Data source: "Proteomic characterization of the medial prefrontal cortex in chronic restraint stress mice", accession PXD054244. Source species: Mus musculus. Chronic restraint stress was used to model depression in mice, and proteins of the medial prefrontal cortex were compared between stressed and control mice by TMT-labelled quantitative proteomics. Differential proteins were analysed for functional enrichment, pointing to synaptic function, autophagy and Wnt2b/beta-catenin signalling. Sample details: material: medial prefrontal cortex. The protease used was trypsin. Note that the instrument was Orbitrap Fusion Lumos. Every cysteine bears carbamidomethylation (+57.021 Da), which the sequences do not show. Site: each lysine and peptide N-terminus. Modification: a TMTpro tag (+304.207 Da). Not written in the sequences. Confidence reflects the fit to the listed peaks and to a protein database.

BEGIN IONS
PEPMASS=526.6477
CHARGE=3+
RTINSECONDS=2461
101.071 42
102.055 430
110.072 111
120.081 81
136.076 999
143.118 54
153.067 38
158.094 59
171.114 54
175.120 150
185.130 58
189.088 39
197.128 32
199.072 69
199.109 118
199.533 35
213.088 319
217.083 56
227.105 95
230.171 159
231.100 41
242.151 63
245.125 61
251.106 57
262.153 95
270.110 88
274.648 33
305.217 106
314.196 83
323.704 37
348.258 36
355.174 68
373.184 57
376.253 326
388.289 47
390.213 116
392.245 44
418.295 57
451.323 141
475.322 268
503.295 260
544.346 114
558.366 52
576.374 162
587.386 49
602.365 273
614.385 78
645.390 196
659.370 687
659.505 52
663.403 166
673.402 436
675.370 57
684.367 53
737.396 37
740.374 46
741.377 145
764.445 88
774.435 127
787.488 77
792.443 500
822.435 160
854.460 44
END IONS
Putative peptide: AVTSEIAVLQSR
Confidence: 99%
Other contenders: none close
Calculated monoisotopic mass: 1576.9109 Da | Intensity explained: 45% | Bonds covered: 11 of 11 | From protein: Dolichyl-diphosphooligosaccharide--protein glycosyltransferase subunit 1 (Rpn1, Q91YQ5) | Taxon: Mus musculus | Residues whose order the peaks leave open: none
Fragment annotation: 101.071 [imm. Q] | 102.055 [imm. E] | 158.094 [y(1)-NH3] | 175.120 [y(1)] | 245.125 [y(2)-NH3] | 262.153 [y(2)] | 305.217 [whole tag] | 348.258 [a(1)] | 373.184 [y(3)-NH3] | 376.253 [b(1)] | 390.213 [y(3)] | 475.322 [b(2)] | 503.295 [y(4)] | 558.366 [b(3)-H2O] | 576.374 [b(3)] | 602.365 [y(5)] | 645.390 [b(4)-H2O] | 663.403 [b(4)] | 673.402 [y(6)] | 774.435 [b(5)-H2O] | 792.443 [b(5)]